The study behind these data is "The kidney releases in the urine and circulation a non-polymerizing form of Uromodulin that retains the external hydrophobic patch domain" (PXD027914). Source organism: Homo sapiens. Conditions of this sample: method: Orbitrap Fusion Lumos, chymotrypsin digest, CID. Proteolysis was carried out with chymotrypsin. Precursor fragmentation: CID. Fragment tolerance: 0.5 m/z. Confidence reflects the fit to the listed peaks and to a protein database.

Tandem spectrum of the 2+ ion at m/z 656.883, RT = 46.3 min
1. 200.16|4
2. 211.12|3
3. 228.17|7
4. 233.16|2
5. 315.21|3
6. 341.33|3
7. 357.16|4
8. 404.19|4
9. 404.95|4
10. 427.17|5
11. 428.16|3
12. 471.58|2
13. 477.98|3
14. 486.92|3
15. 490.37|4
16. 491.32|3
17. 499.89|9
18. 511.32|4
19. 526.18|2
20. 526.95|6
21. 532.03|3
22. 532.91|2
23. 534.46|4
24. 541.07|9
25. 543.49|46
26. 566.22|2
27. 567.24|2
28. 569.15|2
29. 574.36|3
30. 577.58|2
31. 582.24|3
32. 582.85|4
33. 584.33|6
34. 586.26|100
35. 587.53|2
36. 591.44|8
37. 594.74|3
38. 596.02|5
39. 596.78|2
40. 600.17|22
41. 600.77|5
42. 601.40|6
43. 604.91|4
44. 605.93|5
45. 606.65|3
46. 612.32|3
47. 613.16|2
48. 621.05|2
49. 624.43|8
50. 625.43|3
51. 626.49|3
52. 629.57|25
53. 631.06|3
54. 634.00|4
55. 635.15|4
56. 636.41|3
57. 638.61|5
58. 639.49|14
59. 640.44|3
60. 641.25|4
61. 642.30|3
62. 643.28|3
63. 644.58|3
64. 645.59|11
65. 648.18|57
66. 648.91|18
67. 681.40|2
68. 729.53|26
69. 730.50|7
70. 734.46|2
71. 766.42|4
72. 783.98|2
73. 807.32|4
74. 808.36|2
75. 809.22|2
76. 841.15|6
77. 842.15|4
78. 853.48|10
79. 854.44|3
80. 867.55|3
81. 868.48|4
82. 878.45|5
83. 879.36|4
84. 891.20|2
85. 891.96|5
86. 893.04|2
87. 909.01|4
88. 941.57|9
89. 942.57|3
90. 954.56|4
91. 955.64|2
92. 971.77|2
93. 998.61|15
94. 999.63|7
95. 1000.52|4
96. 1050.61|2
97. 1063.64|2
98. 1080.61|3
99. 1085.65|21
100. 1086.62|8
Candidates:
* NLSGPDKRLVTL | 99%
Modified residues: none
Calculated monoisotopic mass: 1311.7510 Da
Share of listed intensity explained: 40%
Backbone bonds with an ion: 8 of 11
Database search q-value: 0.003
Protein's organism: Homo sapiens
Measured neutral mass: 1311.751 Da
Peptide ends: one end was not made by the enzyme
Order not shown by the fragments: P5-D6, L9-V10, T11-L12
Peak labels:
- 233.16: y(2)
- 601.40: y(5)
- 729.53: y(6)
- 941.57: y(8)
- 998.61: y(9)
- 499.89: y(9)++
- 1085.65: y(10)
- 543.49: y(10)++
- 600.17: y(11)++
- 228.17: b(2)
- 315.21: b(3)
- 584.33: b(6)
- 868.48: b(8)
- 1080.61: b(10)
- 541.07: b(10)++
- 211.12: b(2)-NH3
- 1063.64: b(10)-NH3
- 200.16: a(2)
- 648.18: parent-H2O++
- 730.50: y(6) isotope
- 942.57: y(8) isotope
- 999.63: y(9) isotope
- 1086.62: y(10) isotope